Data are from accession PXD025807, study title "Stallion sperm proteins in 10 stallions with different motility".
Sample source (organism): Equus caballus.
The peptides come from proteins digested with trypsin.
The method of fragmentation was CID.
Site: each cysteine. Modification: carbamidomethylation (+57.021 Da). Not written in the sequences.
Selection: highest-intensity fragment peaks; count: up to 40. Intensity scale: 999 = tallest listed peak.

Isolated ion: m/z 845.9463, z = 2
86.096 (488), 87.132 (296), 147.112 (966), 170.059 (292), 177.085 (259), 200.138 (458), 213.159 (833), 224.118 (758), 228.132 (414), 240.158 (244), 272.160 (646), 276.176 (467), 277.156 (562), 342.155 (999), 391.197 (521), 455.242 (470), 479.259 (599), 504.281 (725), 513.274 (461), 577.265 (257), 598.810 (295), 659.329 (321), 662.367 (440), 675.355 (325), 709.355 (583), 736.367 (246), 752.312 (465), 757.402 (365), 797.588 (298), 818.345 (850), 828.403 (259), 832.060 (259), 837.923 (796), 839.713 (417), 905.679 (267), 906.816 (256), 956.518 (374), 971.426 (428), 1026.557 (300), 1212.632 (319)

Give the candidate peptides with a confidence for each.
{"VLEHWAGPNLAEVQK": "confident, 99%"}

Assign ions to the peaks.
147.112 (y1), 213.159 (b2), 479.259 (b4), 86.096 (imm(L/I)), 675.355 (y12(2+)), 659.329 (b12(2+)), 1212.632 (y11), 1026.557 (y10), 736.367 (b6)

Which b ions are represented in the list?
b2, b4, b6 and b12.

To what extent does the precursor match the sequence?
Error -3.4 ppm vs. calculated m/z 845.9492.

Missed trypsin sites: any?
No missed sites.